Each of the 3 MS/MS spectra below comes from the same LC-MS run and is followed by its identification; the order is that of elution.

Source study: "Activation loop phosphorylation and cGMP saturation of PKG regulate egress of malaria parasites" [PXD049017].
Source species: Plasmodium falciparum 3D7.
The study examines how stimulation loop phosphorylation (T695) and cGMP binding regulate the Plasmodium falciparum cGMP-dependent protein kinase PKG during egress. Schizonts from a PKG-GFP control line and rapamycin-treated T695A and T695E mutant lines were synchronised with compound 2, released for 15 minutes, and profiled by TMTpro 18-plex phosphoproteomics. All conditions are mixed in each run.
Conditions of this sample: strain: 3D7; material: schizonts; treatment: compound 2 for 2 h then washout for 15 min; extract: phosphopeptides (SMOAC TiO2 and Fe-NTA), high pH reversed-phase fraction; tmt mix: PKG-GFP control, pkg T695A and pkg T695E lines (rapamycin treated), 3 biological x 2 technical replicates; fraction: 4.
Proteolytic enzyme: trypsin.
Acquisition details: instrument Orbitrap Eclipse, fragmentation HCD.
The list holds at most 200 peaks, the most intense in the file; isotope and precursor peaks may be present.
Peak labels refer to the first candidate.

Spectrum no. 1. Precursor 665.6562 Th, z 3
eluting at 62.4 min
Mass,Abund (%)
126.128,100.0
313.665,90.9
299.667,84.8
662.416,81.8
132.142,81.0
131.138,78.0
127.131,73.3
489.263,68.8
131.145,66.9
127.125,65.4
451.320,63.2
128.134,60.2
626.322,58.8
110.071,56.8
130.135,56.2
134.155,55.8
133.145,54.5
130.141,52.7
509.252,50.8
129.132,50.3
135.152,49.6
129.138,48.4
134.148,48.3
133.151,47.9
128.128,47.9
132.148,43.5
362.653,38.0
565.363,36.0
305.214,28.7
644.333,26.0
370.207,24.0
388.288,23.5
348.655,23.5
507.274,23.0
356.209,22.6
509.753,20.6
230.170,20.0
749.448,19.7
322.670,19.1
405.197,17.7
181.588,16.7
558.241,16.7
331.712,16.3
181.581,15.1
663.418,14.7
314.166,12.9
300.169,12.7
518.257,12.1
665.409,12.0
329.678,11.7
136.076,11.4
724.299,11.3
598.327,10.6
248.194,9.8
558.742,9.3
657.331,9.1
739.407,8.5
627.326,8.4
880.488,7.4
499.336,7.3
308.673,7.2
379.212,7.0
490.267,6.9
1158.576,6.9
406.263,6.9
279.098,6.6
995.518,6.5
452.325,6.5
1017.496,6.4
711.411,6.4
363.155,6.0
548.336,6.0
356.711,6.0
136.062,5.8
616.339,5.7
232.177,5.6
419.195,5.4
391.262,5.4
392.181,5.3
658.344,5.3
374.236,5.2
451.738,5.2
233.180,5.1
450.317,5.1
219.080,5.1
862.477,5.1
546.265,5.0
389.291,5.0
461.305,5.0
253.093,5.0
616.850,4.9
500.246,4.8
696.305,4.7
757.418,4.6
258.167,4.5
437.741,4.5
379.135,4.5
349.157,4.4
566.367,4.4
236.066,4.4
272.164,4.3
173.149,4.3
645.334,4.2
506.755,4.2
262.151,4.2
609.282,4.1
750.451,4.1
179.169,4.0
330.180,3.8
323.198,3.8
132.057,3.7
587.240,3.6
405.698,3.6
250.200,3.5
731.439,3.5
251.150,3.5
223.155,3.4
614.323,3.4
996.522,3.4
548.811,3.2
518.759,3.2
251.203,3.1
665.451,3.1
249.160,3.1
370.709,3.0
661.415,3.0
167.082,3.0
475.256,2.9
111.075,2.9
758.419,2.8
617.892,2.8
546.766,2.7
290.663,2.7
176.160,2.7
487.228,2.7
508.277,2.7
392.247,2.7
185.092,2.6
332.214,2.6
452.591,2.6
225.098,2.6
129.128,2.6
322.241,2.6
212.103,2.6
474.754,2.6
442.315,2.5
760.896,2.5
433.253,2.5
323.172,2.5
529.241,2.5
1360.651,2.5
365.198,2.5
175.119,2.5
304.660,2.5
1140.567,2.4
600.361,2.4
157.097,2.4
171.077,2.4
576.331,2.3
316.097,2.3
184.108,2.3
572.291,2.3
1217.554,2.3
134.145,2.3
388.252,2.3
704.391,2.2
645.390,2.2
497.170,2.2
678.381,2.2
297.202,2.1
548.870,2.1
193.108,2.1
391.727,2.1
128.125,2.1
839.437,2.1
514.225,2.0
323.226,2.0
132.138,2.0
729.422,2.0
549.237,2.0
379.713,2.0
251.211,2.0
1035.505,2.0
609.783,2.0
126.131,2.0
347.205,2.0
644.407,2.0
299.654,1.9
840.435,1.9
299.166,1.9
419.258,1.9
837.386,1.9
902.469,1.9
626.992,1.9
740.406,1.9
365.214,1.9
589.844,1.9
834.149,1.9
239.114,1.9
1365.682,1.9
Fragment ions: 451.320 is y1 | 565.363 is y2 | 662.416 is y3 | 331.712 is y3^2 | 749.448 is y4 | 880.488 is y5 | 995.518 is y6 | 1158.576 is y7 | 587.240 is b2 | 724.299 is b3 | 362.653 is b3^2 | 837.386 is b4 | 419.195 is b4^2 | 558.241 is b6^2 | 548.336 is y2-NH3 | 644.407 is y3-H2O | 645.390 is y3-NH3 | 323.198 is y3-NH3^2 | 731.439 is y4-H2O | 862.477 is y5-H2O | 1140.567 is y7-H2O | 489.263 is b2-H3PO4 | 626.322 is b3-H3PO4 | 313.665 is b3-H3PO4^2 | 739.407 is b4-H3PO4 | 370.207 is b4-H3PO4^2 | 902.469 is b5-H3PO4 | 451.738 is b5-H3PO4^2 | 1017.496 is b6-H3PO4 | 509.252 is b6-H3PO4^2 | 549.237 is b6-H2O^2 | 696.305 is a3 | 157.097 is int SP-CO | 167.082 is int SP-H2O | 184.108 is int PN-CO | 185.092 is int SP | 212.103 is int PN | 219.080 is int MS | 223.155 is int HI-CO | 225.098 is int DH-CO | 251.150 is int HI | 253.093 is int DH | 279.098 is int YD | 392.181 is int IYD | 497.170 is int YDMS | 529.241 is int DHIY | 110.071 is imm. H | 136.076 is imm. Y | 305.214 is tag ion | 126.128 is reporter | 126.131 is reporter | 127.125 is reporter | 127.131 is reporter | 128.125 is reporter | 128.128 is reporter | 128.134 is reporter | 129.128 is reporter | 129.132 is reporter | 129.138 is reporter | 130.135 is reporter | 130.141 is reporter | 131.138 is reporter | 131.145 is reporter | 132.138 is reporter | 132.142 is reporter | 132.148 is reporter | 133.145 is reporter | 133.151 is reporter | 134.145 is reporter | 134.148 is reporter | 134.155 is reporter | 135.152 is reporter | 111.075 is imm. H M+1 | 314.166 is b3-H3PO4^2 M+1 | 332.214 is y3^2 M+1 | 363.155 is b3^2 M+1 | 370.709 is b4-H3PO4^2 M+1 | 452.325 is y1 M+1 | 490.267 is b2-H3PO4 M+1 | 509.753 is b6-H3PO4^2 M+1 | 558.742 is b6^2 M+1 | 566.367 is y2 M+1 | 627.326 is b3-H3PO4 M+1 | 663.418 is y3 M+1 | 740.406 is b4-H3PO4 M+1 | 750.451 is y4 M+1 | 996.522 is y6 M+1
Interpretation: [TMTpro]-S[Phospho]DHIYDMSPNK[TMTpro]
Confidence: very strong, 99%
PTMs: a TMTpro tag on the N-terminus, phosphorylation on S1 and a TMTpro tag on K11 | Intensity explained: 74%

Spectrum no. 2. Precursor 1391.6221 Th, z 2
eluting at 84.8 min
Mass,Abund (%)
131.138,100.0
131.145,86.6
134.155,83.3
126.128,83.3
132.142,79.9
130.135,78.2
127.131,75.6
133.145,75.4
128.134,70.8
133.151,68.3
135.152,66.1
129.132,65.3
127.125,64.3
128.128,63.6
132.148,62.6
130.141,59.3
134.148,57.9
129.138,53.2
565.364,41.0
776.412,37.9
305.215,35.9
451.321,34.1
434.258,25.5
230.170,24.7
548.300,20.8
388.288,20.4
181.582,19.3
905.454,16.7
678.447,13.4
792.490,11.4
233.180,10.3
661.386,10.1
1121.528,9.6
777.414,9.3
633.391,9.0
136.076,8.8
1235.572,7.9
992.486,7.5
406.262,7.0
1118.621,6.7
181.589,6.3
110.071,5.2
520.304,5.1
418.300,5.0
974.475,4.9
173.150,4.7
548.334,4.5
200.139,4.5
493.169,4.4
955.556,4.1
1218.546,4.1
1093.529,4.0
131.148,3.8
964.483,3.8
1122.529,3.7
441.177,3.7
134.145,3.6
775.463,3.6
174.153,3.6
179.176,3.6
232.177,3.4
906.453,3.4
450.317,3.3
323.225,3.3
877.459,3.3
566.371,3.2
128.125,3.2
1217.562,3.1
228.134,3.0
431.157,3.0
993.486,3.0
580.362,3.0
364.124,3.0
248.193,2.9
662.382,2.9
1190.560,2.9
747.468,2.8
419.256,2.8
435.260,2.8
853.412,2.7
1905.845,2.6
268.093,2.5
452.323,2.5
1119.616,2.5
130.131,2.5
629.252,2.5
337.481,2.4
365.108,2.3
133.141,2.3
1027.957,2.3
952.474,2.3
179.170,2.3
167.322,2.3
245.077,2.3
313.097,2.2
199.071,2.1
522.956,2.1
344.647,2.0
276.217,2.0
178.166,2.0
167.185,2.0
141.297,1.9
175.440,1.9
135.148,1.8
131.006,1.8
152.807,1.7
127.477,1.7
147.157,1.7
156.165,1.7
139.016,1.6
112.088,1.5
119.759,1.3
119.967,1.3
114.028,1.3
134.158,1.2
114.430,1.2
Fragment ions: 451.321 is y1 | 565.364 is y2 | 678.447 is y3 | 792.490 is y4 | 955.556 is y5 | 1118.621 is y6 | 434.258 is b1 | 548.300 is b2 | 661.386 is b3 | 776.412 is b4 | 905.454 is b5 | 992.486 is b6 | 1121.528 is b7 | 1235.572 is b8 | 548.334 is y2-NH3 | 775.463 is y4-NH3 | 974.475 is b6-H2O | 1217.562 is b8-H2O | 1218.546 is b8-NH3 | 406.262 is a1 | 520.304 is a2 | 633.391 is a3 | 877.459 is a5 | 1093.529 is a7 | 200.139 is int NL-CO | 228.134 is int NL | 245.077 is int DE | 441.177 is int YYN | 136.076 is imm. Y | 305.215 is tag ion | 126.128 is reporter | 127.125 is reporter | 127.131 is reporter | 128.125 is reporter | 128.128 is reporter | 128.134 is reporter | 129.132 is reporter | 129.138 is reporter | 130.131 is reporter | 130.135 is reporter | 130.141 is reporter | 131.138 is reporter | 131.145 is reporter | 131.148 is reporter | 132.142 is reporter | 132.148 is reporter | 133.141 is reporter | 133.145 is reporter | 133.151 is reporter | 134.145 is reporter | 134.148 is reporter | 134.155 is reporter | 134.158 is reporter | 135.148 is reporter | 135.152 is reporter | 435.260 is b1 M+1 | 452.323 is y1 M+1 | 566.371 is y2 M+1 | 777.414 is b4 M+1 | 906.453 is b5 M+1 | 993.486 is b6 M+1 | 1119.616 is y6 M+1 | 1122.529 is b7 M+1
Interpretation: [TMTpro]-ENLDESENM[Oxidation]S[Phospho]DYYNINK[TMTpro]
Confidence: very strong, 99%
PTMs: a TMTpro tag on the N-terminus, oxidation on M9, phosphorylation on S10 and a TMTpro tag on K17 | Intensity explained: 89%

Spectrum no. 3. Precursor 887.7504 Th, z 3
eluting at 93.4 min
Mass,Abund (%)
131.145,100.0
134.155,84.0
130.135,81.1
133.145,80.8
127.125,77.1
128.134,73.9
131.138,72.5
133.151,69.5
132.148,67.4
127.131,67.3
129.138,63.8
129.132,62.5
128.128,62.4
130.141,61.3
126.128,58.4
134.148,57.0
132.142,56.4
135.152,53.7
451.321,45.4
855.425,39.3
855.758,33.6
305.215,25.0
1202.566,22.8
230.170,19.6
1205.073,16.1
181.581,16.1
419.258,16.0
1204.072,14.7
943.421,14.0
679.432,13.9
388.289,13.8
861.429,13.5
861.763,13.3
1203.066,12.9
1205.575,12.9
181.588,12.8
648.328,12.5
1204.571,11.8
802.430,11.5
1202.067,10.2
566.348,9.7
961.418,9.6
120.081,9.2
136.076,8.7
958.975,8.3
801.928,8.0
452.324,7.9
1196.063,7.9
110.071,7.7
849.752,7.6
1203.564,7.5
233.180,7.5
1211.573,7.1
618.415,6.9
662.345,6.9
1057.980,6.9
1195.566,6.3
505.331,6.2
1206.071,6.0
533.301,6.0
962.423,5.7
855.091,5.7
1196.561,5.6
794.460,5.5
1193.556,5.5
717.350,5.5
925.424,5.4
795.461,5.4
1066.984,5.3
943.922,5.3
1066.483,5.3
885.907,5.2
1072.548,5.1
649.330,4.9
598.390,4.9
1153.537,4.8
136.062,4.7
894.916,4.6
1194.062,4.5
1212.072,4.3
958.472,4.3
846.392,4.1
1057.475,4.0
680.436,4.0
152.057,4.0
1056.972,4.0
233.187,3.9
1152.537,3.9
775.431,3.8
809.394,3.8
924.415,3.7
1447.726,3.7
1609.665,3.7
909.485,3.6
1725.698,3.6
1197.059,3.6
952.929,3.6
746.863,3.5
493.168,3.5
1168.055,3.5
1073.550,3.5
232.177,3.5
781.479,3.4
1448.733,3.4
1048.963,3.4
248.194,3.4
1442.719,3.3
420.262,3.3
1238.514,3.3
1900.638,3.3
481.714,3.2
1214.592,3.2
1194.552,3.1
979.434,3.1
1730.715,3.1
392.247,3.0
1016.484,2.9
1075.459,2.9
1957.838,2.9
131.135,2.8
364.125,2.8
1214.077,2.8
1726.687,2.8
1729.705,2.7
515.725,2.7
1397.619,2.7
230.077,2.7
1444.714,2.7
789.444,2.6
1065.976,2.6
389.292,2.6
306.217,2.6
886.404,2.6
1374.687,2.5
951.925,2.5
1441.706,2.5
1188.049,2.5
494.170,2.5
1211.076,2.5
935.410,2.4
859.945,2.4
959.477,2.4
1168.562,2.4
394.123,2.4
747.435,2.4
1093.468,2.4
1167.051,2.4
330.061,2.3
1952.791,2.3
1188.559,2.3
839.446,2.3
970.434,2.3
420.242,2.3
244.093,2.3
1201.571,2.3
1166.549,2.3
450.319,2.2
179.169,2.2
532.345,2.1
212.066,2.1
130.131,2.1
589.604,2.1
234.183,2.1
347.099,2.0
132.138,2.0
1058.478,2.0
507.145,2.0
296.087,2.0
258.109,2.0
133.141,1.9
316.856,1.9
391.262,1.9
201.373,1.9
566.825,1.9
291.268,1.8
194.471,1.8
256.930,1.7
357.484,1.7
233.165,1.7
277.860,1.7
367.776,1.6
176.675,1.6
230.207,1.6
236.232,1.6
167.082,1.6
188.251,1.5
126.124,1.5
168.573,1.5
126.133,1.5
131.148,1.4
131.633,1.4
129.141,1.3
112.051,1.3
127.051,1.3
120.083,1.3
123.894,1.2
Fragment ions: 451.321 is y1 | 566.348 is y2 | 679.432 is y3 | 794.460 is y4 | 909.485 is y5 | 1072.548 is y6 | 801.928 is y10^2 | 419.258 is b1 | 533.301 is b2 | 648.328 is b3 | 958.472 is y13-H3PO4^2 | 717.350 is b4-H3PO4 | 846.392 is b5-H3PO4 | 961.418 is b6-H3PO4 | 1075.459 is b7-H3PO4 | 1056.972 is b15-H3PO4^2 | 391.262 is a1 | 855.091 is p-H3PO4^3 | 394.123 is int YDD | 120.081 is imm. F | 136.076 is imm. Y | 305.215 is tag ion | 126.124 is reporter | 126.128 is reporter | 126.133 is reporter | 127.125 is reporter | 127.131 is reporter | 128.128 is reporter | 128.134 is reporter | 129.132 is reporter | 129.138 is reporter | 129.141 is reporter | 130.131 is reporter | 130.135 is reporter | 130.141 is reporter | 131.135 is reporter | 131.138 is reporter | 131.145 is reporter | 131.148 is reporter | 132.138 is reporter | 132.142 is reporter | 132.148 is reporter | 133.141 is reporter | 133.145 is reporter | 133.151 is reporter | 134.148 is reporter | 134.155 is reporter | 135.152 is reporter | 306.217 is tag ion M+1 | 420.262 is b1 M+1 | 452.324 is y1 M+1 | 649.330 is b3 M+1 | 680.436 is y3 M+1 | 795.461 is y4 M+1 | 802.430 is y10^2 M+1 | 958.975 is y13-H3PO4^2 M+1 | 959.477 is y13-H3PO4^2 M+2 | 962.423 is b6-H3PO4 M+1 | 1057.475 is b15-H3PO4^2 M+1 | 1057.980 is b15-H3PO4^2 M+2 | 1058.478 is b15-H3PO4^2 M+3 | 1073.550 is y6 M+1
Interpretation: [TMTpro]-NNDS[Phospho]EDNFLRYDDIDK[TMTpro]
Confidence: very strong, 99%
PTMs: a TMTpro tag on the N-terminus, phosphorylation on S4 and a TMTpro tag on K16 | Intensity explained: 70%